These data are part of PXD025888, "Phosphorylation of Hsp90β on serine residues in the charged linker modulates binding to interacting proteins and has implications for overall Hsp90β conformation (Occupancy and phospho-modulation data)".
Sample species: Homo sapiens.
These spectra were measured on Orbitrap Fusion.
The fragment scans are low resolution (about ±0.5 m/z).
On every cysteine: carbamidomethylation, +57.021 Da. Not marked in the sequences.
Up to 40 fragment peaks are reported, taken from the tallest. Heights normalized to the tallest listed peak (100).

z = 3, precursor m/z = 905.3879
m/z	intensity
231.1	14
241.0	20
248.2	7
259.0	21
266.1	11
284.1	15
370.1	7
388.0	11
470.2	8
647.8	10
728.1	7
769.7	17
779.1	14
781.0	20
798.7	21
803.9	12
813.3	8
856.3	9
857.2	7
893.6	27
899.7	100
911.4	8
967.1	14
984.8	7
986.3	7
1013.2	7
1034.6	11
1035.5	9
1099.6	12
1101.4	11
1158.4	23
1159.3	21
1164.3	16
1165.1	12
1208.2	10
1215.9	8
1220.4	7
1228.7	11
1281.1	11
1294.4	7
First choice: EEEEEK(+8)EEEK(+8)DK(+8)GDEEEEGEEK(+8) [99%]
Elemental formula: C82[13C]24H164N18[15N]8O55
Monoisotopic mass: 2713.1403 Da
Source protein: Calnexin (CANX, P27824)
Protein positions: 526-547
Organism: Homo sapiens
Precursor neutral mass: 2713.142 Da
Order not shown by the fragments: E5-K6, E8-D11, G19-E20, E21-K22
Annotation:
231.1: a2
241.0: b2-H2O
259.0: b2
266.1: y2-H2O
284.1: y2
370.1: b3-H2O
388.0: b3
470.2: y4
647.8: y11^2
779.1: b12^2
893.6: y15-H2O^2
899.7: precursor-H2O^3
911.4: b7
967.1: y16^2
984.8: b16-H2O^2
986.3: y8
1099.6: y18^2
1101.4: y9
1158.4: y10
1159.3: y10 M+1
1164.3: y19^2
1215.9: b20^2
1228.7: y20^2
1294.4: y11